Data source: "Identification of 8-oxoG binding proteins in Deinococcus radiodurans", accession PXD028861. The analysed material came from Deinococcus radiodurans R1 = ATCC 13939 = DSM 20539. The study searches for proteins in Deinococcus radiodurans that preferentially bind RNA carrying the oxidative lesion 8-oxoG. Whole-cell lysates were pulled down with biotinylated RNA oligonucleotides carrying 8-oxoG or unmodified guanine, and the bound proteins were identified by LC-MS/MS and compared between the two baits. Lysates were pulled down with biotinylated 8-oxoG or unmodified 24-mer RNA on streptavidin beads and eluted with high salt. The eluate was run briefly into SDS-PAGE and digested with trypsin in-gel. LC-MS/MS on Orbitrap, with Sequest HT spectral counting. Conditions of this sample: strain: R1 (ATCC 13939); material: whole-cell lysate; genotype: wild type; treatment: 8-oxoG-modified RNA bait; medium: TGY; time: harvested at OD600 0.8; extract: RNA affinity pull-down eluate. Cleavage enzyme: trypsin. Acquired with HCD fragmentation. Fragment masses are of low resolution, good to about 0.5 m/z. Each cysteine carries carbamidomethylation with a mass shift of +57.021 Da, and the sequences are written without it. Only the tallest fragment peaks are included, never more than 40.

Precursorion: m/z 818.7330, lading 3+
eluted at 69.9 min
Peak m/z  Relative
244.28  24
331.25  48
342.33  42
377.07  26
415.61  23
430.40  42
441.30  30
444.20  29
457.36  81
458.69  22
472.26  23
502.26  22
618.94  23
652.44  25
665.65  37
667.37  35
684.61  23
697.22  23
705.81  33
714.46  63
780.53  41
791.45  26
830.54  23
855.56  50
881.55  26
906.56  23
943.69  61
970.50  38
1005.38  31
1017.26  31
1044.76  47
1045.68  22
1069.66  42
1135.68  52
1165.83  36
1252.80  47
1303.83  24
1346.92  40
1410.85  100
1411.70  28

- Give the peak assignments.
  244.28 is y2 | 331.25 is y3 | 430.40 is y4 | 855.56 is y7 | 970.50 is y8 | 1069.66 is y9 | 1410.85 is y12 | 705.81 is y12^2+ | 342.33 is b3 | 457.36 is b4 | 667.37 is b6 | 780.53 is b7 | 943.69 is b8 | 472.26 is b8^2+ | 1044.76 is b9 | 684.61 is b12-18^2+ | 791.45 is b14-18^2+ | 697.22 is y12-18^2+ or y12-17^2+ | 1045.68 is b9 iso1 | 1411.70 is y12 iso1

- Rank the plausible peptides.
  RKGDPLLYTPDEVDYM(ox)DVSPK, 0.99

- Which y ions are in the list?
  y2, y3, y4, y7, y8, y9 and y12.

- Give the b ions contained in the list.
  b3, b4, b6, b7, b8 and b9.

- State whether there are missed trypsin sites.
  Number missed: 2, directly after R1 and K2.

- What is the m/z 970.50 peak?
  The ion y8 accounts for m/z 970.50: the last 8 residues (DYMDVSPK), charge 1+.